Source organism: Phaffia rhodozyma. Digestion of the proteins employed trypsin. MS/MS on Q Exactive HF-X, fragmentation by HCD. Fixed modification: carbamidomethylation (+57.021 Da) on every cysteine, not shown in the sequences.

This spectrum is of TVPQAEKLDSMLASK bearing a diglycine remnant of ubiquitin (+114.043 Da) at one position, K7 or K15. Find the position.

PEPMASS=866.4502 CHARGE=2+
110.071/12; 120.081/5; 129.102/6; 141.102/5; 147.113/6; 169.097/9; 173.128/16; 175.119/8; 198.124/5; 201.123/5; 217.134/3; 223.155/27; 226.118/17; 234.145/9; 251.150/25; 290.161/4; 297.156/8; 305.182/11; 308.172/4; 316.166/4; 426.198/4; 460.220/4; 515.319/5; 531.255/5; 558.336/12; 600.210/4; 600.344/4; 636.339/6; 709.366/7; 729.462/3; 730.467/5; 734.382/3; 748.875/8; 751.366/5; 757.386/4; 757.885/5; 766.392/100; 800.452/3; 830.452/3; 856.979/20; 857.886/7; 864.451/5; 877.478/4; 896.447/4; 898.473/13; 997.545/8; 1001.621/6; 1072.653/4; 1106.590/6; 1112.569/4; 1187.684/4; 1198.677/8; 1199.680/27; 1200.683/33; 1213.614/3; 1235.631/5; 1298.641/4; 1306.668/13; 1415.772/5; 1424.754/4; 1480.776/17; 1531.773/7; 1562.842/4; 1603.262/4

K7 fits y2 at 234.145, y3 at 305.182 and y6 at 636.339; the alternative, K15, fails to. Position of the modification: K7. Written out: TVPQAEK(gg)LDSMLASK.

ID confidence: firm, 99%
Assigned peaks:
y1-H2O: 129.102
y1: 147.113
a2: 173.128
b2: 201.123
y2: 234.145
int. PQA: 297.156
y3: 305.182
int. PQAE: 426.198
y6: 636.339
y7: 751.366
y13-H2O++: 757.386
y13-NH3++: 757.885
y13++: 766.392
y8: 864.451
y9: 1106.590
y10: 1235.631
y11: 1306.668
y13: 1531.773